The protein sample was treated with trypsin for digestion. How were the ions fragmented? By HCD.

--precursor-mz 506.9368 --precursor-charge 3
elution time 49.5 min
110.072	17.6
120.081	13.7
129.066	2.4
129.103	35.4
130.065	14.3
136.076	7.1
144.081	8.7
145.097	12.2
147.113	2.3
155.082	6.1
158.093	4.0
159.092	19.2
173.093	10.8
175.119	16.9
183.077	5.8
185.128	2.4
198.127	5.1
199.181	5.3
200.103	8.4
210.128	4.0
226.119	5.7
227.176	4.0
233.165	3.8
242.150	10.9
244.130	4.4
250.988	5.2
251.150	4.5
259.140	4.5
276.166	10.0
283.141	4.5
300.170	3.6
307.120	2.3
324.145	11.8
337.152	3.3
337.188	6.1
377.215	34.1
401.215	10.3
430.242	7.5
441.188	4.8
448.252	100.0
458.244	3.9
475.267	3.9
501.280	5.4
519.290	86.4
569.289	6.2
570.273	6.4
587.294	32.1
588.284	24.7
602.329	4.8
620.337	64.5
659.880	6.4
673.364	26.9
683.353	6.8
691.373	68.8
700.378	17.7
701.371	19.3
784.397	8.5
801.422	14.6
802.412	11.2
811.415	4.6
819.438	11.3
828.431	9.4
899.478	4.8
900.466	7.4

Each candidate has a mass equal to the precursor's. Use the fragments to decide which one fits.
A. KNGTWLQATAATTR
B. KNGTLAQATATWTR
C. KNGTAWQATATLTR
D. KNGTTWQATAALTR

A. Count of matched b and y ions: 14 for A, 4 for B, 4 for C and 4 for D.

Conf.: 99%
Identified fragments: 175.119: y1, 276.166: y2, 377.215: y3, 448.252: y4, 519.290: y5, 620.337: y6, 691.373: y7, 819.438: y8, 300.170: b3, 401.215: b4, 587.294: b5, 700.378: b6, 828.431: b7, 899.478: b8, 158.093: y1-NH3, 259.140: y2-NH3, 430.242: y4-H2O, 501.280: y5-H2O, 602.329: y6-H2O, 673.364: y7-H2O, 337.188: y7-H2O^2+, 801.422: y8-H2O, 802.412: y8-NH3, 226.119: b2-NH3, 283.141: b3-NH3, 569.289: b5-H2O, 570.273: b5-NH3, 683.353: b6-NH3, 811.415: b7-NH3, 145.097: internal AT-CO, 155.082: internal AT-H2O, 173.093: internal AT, 200.103: internal QA, 242.150: internal LQ, 244.130: internal ATA, 458.244: internal GTWL, 159.092: immonium W